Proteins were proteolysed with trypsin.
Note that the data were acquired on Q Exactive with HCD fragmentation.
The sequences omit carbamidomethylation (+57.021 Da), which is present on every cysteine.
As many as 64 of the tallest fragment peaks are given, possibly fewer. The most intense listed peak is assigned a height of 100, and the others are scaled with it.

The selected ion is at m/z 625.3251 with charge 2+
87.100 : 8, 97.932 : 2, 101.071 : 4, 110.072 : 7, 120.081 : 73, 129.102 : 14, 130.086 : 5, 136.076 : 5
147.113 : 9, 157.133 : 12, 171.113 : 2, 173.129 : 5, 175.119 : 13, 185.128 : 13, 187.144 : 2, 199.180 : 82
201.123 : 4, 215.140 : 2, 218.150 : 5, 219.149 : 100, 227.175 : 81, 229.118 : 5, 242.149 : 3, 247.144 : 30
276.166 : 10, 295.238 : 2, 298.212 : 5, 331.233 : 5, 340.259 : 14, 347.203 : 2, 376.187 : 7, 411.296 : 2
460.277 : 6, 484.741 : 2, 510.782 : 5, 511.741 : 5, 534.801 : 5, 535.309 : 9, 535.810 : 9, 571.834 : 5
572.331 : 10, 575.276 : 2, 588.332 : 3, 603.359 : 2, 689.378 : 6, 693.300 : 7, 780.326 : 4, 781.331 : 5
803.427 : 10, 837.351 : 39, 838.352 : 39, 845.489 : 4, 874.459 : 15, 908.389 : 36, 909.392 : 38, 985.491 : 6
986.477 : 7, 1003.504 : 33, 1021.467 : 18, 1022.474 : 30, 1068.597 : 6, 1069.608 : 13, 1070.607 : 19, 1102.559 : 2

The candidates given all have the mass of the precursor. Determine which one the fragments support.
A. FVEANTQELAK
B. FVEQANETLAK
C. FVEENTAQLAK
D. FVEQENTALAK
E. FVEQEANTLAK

Option A. How many b and y ions match? 12 for A, 9 for B, 8 for C, 8 for D and 8 for E.

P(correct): 0.99
Annotation:
y1	147.113
y2	218.150
y3	331.233
y4	460.277
y5	588.332
y6	689.378
y7	803.427
y8	874.459
y9	1003.504
y10	1102.559
b2	247.144
b3	376.187
y1-18	129.102
y1-17	130.086
y2-17	201.123
y9-18	985.491
y9-17	986.477
a2	219.149
immonium Q	101.071
immonium F	120.081